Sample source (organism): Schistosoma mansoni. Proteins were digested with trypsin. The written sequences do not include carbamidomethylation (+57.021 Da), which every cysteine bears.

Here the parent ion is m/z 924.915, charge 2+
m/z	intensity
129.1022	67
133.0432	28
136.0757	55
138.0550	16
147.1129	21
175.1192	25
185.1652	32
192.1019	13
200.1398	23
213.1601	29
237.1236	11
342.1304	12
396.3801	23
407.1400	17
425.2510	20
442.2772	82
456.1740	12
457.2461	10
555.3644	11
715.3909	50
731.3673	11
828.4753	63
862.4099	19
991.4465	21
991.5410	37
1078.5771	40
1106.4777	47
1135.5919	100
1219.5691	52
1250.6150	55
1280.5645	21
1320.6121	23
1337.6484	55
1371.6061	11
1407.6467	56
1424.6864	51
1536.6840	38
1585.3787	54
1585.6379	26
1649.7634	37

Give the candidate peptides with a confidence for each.
YTCSSDGSYICLPGLR (confident)

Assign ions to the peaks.
* 133.0432 = Imm-C(cam)
* 136.0757 = Imm-Y
* 175.1192 = y1
* 237.1236 = a2
* 407.1400 = b3-18
* 425.2510 = y4-17
* 442.2772 = y4
* 555.3644 = y5
* 715.3909 = y6
* 828.4753 = y7
* 991.5410 = y8
* 1078.5771 = y9
* 1135.5919 = y10
* 1250.6150 = y11
* 1320.6121 = y12-17
* 1337.6484 = y12
* 1407.6467 = y13-17
* 1424.6864 = y13
Likely co-fragmented peptide: AKLESTLDEMEENLAR, 2+, precursor 924.96. Ions: b2 200.1398, y6 731.3673, y7 862.4099, y8 991.4465, y9 1106.4777, y10 1219.5691, y13 1536.6840, y14 1649.7634